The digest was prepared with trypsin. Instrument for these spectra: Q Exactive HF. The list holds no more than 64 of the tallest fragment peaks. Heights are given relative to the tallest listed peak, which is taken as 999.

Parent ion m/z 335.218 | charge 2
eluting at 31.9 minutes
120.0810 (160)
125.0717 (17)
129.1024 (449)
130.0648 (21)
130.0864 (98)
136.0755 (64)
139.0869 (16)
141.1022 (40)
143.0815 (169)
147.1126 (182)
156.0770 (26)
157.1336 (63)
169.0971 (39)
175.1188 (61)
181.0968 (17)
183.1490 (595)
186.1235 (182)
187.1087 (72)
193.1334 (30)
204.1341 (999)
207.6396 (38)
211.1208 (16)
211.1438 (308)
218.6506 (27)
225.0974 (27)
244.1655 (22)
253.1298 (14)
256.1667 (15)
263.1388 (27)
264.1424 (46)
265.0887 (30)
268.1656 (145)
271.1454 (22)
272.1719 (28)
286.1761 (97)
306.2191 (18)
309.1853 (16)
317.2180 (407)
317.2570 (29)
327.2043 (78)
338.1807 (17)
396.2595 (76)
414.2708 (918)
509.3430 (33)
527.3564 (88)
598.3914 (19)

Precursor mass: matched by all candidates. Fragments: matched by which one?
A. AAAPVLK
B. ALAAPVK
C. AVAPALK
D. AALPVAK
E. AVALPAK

D, namely AALPVAK. Series b and y, matched ions: 4 for A, 6 for B, 2 for C, 8 for D and 2 for E.

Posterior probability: 0.90
Next best: AALGIPK (prob. 0.05)
Labelled peaks under the best match: y1 (147.1126), y3 (317.2180), y4 (414.2708), y4 2+ (207.6396), y5 (527.3564), y6 (598.3914), b2 (143.0815), b3 (256.1667), y1-H2O (129.1024), y1-NH3 (130.0864), y4-H2O (396.2595), b2-H2O (125.0717), PVA internal (268.1656)